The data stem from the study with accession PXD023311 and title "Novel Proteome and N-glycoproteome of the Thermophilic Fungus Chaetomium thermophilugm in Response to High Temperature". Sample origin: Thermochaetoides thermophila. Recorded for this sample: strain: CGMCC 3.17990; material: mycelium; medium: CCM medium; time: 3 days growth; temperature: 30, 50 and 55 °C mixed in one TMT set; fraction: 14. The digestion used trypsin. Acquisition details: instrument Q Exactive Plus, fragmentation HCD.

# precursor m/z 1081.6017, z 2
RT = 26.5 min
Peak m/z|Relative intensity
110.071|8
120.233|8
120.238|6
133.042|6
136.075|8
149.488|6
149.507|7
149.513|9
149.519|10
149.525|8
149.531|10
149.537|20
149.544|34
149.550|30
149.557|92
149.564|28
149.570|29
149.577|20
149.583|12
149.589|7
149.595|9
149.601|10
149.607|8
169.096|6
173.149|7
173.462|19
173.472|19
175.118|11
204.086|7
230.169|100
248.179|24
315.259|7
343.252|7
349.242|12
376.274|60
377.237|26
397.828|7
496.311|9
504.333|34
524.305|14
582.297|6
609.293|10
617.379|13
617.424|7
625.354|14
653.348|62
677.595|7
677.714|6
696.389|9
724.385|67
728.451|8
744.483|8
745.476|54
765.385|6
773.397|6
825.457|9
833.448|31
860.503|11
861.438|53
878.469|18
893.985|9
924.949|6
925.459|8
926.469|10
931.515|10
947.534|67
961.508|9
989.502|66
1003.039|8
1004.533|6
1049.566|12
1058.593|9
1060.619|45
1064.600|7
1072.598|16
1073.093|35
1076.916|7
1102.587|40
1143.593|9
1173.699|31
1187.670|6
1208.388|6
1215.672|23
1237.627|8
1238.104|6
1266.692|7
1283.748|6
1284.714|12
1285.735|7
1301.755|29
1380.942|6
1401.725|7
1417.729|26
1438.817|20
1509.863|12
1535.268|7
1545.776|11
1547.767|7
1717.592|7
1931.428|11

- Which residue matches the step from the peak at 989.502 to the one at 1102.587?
  Peak-to-peak difference 113.085; matches leucine or isoleucine (L/I), residue mass 113.084.

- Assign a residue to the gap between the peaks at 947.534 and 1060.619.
  The difference is 113.085, which corresponds to leucine or isoleucine (L/I), residue mass 113.084.

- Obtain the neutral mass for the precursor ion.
  2161.189 Da; that is (m/z − 1.00728) times 2.

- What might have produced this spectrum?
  {"(tmt)-FFEAHQIISDQLQK(tmt)": "99%"}

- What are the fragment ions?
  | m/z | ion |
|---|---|
| 230.169 | cleaved tag |
| 724.385 | b4 |
| 947.534 | y6 |
| 989.502 | b6 |
| 653.348 | b3 |
| 376.274 | y1 |
| 745.476 | y4 |
| 861.438 | b5 |
| 1060.619 | y7 |
| 1102.587 | b7 |
| 1073.093 | precursor-NH3++ |
| 504.333 | y2 |
| 1173.699 | y8 |
| 833.448 | a5 |
| 1301.755 | y9 |
| 1417.729 | b10 |
| 377.237 | b1 |
| 1215.672 | b8 |
| 1438.817 | y10 |
| 1072.598 | precursor-H2O++ |
| 625.354 | a3 |
| 524.305 | b2 |
| 349.242 | a1 |
| 1509.863 | y11 |
| 1545.776 | b11 |
| 860.503 | y5 |
| 496.311 | a2 |
| 696.389 | a4 |
| 961.508 | a6 |
| 728.451 | y4-NH3 |
| 110.071 | imm H |
| 617.424 | y3 |
| 773.397 | b11++ |
| 1283.748 | y9-H2O |
| 1187.670 | a8 |

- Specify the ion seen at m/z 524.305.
  That's b2 at m/z 524.305, in other words the first 2 residues (FF), charge 1+.

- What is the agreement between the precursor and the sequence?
  From the calculated m/z, 1081.6041, an error of -2.3 ppm follows.

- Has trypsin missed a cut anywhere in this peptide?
  No site was missed.

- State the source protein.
  Mitochondrial import inner membrane translocase subunit (CTHT_0073580, G0SHW2, Chaetomium thermophilum), residues 65 to 78.